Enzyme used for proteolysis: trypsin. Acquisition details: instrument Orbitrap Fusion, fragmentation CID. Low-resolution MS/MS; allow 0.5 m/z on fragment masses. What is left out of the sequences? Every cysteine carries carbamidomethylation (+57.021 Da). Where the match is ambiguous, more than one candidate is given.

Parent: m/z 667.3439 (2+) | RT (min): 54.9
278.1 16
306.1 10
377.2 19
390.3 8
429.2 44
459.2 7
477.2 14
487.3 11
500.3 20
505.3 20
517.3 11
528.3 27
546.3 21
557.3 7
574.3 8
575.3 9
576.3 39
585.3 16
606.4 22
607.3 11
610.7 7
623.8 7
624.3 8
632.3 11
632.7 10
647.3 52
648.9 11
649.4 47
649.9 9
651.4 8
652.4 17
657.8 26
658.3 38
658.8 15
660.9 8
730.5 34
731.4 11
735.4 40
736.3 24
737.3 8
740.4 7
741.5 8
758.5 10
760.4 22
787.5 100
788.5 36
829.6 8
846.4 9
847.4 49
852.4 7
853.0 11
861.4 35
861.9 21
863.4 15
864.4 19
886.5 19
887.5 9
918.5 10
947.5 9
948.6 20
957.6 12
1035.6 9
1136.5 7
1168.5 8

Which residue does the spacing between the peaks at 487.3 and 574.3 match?
Taking the difference yields 87.0, in agreement with serine (S), residue mass 87.0.

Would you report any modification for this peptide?
No reportable modification.

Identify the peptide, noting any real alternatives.
LANSTSIAAQAMR
Probability correct: 0.99

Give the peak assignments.
306.1 y2+; 377.2 y3+; 505.3 y4+; 576.3 y5+; 647.3 y6+; 760.4 y7+; 847.4 y8+; 948.6 y9+; 1035.6 y10+; 575.3 y11++; 610.7 y12++; 487.3 b5+; 574.3 b6+; 758.5 b8+; 957.6 b10+; 557.3 b6-NH3+; 740.4 b8-H2O+; 741.5 b8-NH3+; 459.2 a5+; 546.3 a6+; 658.3 parent-H2O++

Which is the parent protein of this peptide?
Ion transport domain-containing protein (AB1Y20_010086, A0AB34K3W2), residues 490 to 502; the same sequence is also encoded elsewhere (other genes: 1).